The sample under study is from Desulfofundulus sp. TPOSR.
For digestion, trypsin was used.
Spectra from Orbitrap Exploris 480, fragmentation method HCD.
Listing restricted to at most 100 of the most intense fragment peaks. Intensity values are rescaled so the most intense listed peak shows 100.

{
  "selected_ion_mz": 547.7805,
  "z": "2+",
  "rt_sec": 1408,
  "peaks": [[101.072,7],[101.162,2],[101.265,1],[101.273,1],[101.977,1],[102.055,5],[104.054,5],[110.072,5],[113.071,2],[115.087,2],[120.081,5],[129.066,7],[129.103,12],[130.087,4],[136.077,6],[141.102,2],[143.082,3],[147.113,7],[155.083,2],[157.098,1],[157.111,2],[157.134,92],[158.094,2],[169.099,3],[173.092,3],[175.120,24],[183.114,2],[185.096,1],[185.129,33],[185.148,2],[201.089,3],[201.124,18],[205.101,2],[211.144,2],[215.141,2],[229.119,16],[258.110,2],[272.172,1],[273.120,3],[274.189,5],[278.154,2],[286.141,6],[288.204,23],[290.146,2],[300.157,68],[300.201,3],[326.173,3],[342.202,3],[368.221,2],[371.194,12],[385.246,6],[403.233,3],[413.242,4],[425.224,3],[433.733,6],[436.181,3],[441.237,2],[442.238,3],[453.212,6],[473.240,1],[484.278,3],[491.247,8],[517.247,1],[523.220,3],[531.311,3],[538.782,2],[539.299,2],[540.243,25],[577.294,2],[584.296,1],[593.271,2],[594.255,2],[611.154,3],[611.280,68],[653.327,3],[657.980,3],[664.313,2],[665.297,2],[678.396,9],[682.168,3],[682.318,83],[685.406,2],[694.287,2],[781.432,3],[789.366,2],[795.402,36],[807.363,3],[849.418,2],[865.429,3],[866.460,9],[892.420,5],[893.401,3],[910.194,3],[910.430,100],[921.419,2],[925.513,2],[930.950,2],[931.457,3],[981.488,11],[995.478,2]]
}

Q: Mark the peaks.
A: 175.120: y1+, 290.146: y2+, 453.212: y3+, 540.243: y4+, 611.280: y5+, 682.318: y6+, 795.402: y7+, 910.430: y8+, 185.129: b2+, 300.157: b3+, 413.242: b4+, 484.278: b5+, 157.111: y1-H2O+, 158.094: y1-NH3+, 273.120: y2-NH3+, 436.181: y3-NH3+, 523.220: y4-NH3+, 593.271: y5-H2O+, 594.255: y5-NH3+, 664.313: y6-H2O+, 665.297: y6-NH3+, 892.420: y8-H2O+, 893.401: y8-NH3+, 157.134: a2+, 385.246: a4+, 115.087: int(AA-CO), 143.082: int(AA), 201.124: int(ID-CO), 229.119: int(ID), 342.202: int(IDL), 371.194: int(DLAA), 136.077: Imm-Y

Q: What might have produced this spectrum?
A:
1. AIDLAASYDR (prob. 99%)